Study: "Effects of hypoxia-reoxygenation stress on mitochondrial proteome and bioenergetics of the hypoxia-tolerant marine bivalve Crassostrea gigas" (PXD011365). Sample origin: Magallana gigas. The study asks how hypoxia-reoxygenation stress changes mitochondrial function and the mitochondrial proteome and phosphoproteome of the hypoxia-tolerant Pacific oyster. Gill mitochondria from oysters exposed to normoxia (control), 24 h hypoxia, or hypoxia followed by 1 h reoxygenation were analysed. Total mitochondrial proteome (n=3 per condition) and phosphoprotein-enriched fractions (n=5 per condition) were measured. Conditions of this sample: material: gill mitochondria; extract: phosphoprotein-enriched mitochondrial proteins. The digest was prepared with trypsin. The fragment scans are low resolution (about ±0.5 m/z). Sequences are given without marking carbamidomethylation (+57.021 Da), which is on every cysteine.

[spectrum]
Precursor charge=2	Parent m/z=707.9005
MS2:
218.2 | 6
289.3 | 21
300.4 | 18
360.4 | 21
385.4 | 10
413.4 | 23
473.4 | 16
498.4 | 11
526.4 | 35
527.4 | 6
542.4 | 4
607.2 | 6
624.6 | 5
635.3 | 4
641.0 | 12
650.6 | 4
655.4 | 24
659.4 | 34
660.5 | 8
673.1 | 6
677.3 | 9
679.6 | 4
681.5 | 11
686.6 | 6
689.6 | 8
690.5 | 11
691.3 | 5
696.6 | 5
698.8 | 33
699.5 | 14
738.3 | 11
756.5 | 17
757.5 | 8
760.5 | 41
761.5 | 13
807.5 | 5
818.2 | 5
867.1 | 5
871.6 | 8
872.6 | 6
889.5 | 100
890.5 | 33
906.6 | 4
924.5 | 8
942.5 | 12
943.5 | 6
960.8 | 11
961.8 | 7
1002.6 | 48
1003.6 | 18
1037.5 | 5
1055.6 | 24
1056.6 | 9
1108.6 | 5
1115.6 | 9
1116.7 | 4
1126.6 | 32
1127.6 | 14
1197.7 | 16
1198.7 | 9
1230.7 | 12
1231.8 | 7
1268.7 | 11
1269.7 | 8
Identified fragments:
y2 218.2
y3 289.3
y4 360.4
y5 473.4
y6 659.4
y7 760.5
y8 889.5
y9 1002.6
y10 1115.6
y11 1230.7
b3 300.4
b4 413.4
b5 526.4
b6 655.4
b7 756.5
b8 942.5
b9 1055.6
b10 1126.6
b11 1197.7
b12 1268.7
b8-H2O 924.5
b9-H2O 1037.5
b10-H2O 1108.6
a5 498.4
parent-H2O++ 698.8
b5 iso1 527.4
y6 iso1 660.5
b7 iso1 757.5
y7 iso1 761.5
y8 iso1 890.5
b8 iso1 943.5
y9 iso1 1003.6
b9 iso1 1056.6
y10 iso1 1116.7
b10 iso1 1127.6
b11 iso1 1198.7
y11 iso1 1231.8
b12 iso1 1269.7
Ranking:
* ALDLLETWIAAAK 99%
Mods: none | Chemical formula: C66H107N15O19 | Monoisotopic mass: 1413.7868 Da | Bond coverage: 11 of 12 | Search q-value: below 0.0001 | Neutral mass: 1413.786 Da